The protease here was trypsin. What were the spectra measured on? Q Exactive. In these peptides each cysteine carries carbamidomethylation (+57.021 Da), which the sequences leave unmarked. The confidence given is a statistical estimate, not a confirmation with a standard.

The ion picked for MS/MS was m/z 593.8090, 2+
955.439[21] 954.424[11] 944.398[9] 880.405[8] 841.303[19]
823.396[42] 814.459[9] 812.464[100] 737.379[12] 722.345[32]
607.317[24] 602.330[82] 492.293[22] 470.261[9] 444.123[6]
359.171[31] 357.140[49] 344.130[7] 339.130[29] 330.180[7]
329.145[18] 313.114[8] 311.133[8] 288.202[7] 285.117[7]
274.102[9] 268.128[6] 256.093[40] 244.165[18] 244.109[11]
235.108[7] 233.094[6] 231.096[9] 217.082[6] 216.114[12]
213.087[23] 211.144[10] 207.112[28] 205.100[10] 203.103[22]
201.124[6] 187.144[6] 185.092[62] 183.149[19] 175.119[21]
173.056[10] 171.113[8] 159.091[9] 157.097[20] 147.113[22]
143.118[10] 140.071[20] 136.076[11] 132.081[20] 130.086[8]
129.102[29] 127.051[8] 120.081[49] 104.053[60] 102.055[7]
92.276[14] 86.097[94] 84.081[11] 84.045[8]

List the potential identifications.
{"GDTTPLPFNPK": "firm, 99%"}

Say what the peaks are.
812.464  y7
86.097  immonium L/I
602.330  y5
120.081  immonium F
357.140  b4-H2O
256.093  b3-H2O
359.171  internal PFN
129.102  y1-H2O
147.113  y1
244.165  y2
84.081  immonium K-NH3
173.056  b2
274.102  b3
130.086  y1-NH3
Further peaks fit a co-eluting peptide: ETMTDDGFLR (2+, m/z 592.76): y1 175.119, b2 231.096, y2 288.202, y4 492.293, y5 607.317, y6 722.345, y7 823.396